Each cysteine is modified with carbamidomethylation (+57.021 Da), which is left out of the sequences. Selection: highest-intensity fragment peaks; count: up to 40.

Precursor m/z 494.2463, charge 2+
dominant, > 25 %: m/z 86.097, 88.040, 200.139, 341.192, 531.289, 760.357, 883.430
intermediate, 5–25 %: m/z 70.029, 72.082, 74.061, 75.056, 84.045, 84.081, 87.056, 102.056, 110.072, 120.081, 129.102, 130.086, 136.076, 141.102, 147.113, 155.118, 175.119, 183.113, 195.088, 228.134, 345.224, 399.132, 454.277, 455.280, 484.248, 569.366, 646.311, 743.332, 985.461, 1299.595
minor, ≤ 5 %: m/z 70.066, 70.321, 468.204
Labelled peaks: 175.119 -> y1 | 345.224 -> y3 | 531.289 -> y5 | 646.311 -> y6 | 760.357 -> y7 | 228.134 -> b2 | 743.332 -> y7-NH3 | 87.056 -> a1 | 200.139 -> a2 | 72.082 -> imm V | 84.045 -> imm E-H2O | 86.097 -> imm L/I | 88.040 -> imm D | 102.056 -> imm E
Interpretation: NINDGEAVR 99%
PTMs: none
Formula: C39H66N14O16
Monoisotopic mass: 986.4781 Da
Precursor mass error: -0.1 ppm
Protein: SusC-like TonB-dependent receptor (Fjoh_0403, A5FMY7)
Neutral mass: 986.478 Da

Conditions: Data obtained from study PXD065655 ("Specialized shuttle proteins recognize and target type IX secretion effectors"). organism=Flavobacterium johnsoniae. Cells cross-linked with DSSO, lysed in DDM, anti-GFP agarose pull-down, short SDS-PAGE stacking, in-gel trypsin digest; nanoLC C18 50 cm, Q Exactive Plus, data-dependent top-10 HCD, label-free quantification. Sample details: strain: CJ1827 (streptomycin-resistant derivative of ATCC 17061); material: cell lysate; medium: Casitone Yeast Extract (CYE); extract: anti-GFP co-immunoprecipitation after DSSO cross-linking. Enzyme used for proteolysis: trypsin. Recorded on Q Exactive Plus. Charge deconvolution was applied to those fragments whose charge was readable.